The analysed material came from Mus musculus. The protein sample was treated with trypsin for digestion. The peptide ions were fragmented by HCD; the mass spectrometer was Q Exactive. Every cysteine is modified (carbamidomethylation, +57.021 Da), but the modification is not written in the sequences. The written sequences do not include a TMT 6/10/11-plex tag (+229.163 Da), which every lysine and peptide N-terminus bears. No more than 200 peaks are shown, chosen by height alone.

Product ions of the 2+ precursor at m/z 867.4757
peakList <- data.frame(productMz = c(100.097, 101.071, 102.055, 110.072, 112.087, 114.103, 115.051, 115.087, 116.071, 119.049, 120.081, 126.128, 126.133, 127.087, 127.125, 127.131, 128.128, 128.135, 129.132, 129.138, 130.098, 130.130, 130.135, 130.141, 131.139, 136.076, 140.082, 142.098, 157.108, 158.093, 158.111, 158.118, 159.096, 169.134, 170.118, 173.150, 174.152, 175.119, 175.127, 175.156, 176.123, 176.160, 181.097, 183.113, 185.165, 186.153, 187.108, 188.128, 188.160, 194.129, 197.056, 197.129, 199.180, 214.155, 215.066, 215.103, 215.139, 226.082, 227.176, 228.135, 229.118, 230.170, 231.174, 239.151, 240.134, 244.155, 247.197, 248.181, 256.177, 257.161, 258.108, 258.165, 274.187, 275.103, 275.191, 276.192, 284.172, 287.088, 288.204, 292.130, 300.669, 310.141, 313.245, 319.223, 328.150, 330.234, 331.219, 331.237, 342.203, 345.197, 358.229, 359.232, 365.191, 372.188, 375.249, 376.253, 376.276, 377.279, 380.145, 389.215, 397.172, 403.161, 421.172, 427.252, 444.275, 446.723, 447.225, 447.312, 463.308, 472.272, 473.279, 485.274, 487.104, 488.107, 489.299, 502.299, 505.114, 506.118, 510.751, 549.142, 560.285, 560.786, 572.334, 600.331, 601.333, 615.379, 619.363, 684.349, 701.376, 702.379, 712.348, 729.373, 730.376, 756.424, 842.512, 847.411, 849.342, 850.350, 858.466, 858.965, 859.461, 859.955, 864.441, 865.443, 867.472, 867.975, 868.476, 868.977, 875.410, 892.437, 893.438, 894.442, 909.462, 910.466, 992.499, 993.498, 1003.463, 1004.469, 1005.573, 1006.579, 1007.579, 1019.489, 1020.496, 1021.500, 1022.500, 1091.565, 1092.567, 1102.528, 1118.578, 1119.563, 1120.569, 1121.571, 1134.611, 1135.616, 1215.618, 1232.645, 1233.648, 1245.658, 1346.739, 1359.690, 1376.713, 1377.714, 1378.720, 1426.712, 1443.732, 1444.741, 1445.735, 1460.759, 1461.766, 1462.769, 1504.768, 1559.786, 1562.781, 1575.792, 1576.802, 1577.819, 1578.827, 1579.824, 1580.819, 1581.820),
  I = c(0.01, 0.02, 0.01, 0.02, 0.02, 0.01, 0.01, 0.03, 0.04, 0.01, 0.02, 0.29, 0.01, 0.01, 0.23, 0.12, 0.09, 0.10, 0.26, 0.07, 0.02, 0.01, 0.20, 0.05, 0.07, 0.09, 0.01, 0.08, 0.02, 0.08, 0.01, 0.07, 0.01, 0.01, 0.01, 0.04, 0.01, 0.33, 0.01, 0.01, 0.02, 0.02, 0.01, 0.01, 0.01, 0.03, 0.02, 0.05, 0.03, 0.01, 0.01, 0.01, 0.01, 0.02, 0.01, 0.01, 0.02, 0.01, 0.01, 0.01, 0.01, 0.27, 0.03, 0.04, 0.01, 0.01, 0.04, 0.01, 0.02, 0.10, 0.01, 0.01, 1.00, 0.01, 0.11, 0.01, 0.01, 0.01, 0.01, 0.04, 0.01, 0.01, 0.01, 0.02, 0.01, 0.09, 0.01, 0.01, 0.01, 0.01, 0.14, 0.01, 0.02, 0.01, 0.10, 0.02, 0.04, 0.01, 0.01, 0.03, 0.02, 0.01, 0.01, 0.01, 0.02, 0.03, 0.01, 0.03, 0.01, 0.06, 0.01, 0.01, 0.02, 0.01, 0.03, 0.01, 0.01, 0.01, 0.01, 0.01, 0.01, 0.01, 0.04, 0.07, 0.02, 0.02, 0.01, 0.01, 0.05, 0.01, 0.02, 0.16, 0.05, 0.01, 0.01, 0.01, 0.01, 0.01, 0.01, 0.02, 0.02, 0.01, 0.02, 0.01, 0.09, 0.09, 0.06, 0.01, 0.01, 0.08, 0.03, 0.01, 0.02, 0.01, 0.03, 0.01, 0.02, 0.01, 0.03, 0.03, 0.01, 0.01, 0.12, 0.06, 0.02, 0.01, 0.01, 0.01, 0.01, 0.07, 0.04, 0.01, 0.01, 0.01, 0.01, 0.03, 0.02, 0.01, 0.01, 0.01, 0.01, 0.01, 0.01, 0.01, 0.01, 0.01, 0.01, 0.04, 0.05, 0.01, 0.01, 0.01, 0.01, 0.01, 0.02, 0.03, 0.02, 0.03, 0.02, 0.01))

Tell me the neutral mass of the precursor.
The expression (m/z − 1.00728) × 2 evaluates to 1732.937 Da.

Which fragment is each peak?
175.119 -> y1 | 274.187 -> y2 | 389.215 -> y3 | 502.299 -> y4 | 615.379 -> y5 | 842.512 -> y7 | 1005.573 -> y8 | 1134.611 -> y9 | 1376.713 -> y11 | 358.229 -> b1 | 472.272 -> b2 | 600.331 -> b3 | 729.373 -> b4 | 892.437 -> b5 | 1020.496 -> b6 | 1119.563 -> b7 | 1232.645 -> b8 | 1460.759 -> b10 | 157.108 -> y1-H2O | 158.093 -> y1-NH3 | 256.177 -> y2-H2O | 257.161 -> y2-NH3 | 372.188 -> y3-NH3 | 485.274 -> y4-NH3 | 1245.658 -> y10-NH3 | 1359.690 -> y11-NH3 | 712.348 -> b4-NH3 | 875.410 -> b5-NH3 | 1003.463 -> b6-NH3 | 1102.528 -> b7-NH3 | 1215.618 -> b8-NH3 | 1443.732 -> b10-NH3 | 330.234 -> a1 | 444.275 -> a2 | 572.334 -> a3 | 701.376 -> a4 | 864.441 -> a5 | 992.499 -> a6 | 1091.565 -> a7 | 858.466 -> precursor-H2O²⁺ | 858.965 -> precursor-NH3²⁺ | 867.472 -> precursor²⁺ | 187.108 -> int. DV-CO | 199.180 -> int. LL-CO | 215.103 -> int. DV | 227.176 -> int. LL | 228.135 -> int. QV | 229.118 -> int. LD | 258.108 -> int. QE | 292.130 -> int. YQ | 342.203 -> int. LLD | 403.161 -> int. QEY-H2O | 421.172 -> int. QEY | 101.071 -> immonium Q | 102.055 -> immonium E | 112.087 -> immonium R-NH3 | 136.076 -> immonium Y | 230.170 -> tag ion | 126.128 -> reporter | 126.133 -> reporter | 127.125 -> reporter | 127.131 -> reporter | 128.128 -> reporter | 128.135 -> reporter | 129.132 -> reporter | 129.138 -> reporter | 130.130 -> reporter | 130.135 -> reporter | 130.141 -> reporter | 131.139 -> reporter | 158.111 -> y1-H2O isotope | 159.096 -> y1-NH3 isotope | 176.123 -> y1 isotope | 231.174 -> tag ion isotope | 258.165 -> y2-NH3 isotope | 275.191 -> y2 isotope | 276.192 -> y2 2nd isotope | 331.237 -> a1 isotope | 359.232 -> b1 isotope | 473.279 -> b2 isotope | 601.333 -> b3 isotope | 702.379 -> a4 isotope | 730.376 -> b4 isotope | 859.461 -> precursor-NH3²⁺ isotope | 859.955 -> precursor-NH3²⁺ 2nd isotope | 865.443 -> a5 isotope | 867.975 -> precursor²⁺ isotope | 868.476 -> precursor²⁺ 2nd isotope | 868.977 -> precursor²⁺ 3rd isotope | 893.438 -> b5 isotope | 894.442 -> b5 2nd isotope | 993.498 -> a6 isotope | 1004.469 -> b6-NH3 isotope | 1006.579 -> y8 isotope | 1007.579 -> y8 2nd isotope | 1021.500 -> b6 isotope | 1022.500 -> b6 2nd isotope | 1092.567 -> a7 isotope | 1120.569 -> b7 isotope | 1121.571 -> b7 2nd isotope | 1135.616 -> y9 isotope | 1233.648 -> b8 isotope | 1377.714 -> y11 isotope | 1378.720 -> y11 2nd isotope | 1444.741 -> b10-NH3 isotope | 1445.735 -> b10-NH3 2nd isotope | 1461.766 -> b10 isotope | 1462.769 -> b10 2nd isotope

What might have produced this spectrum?
QNQEYQVLLDVR (confidence 0.99)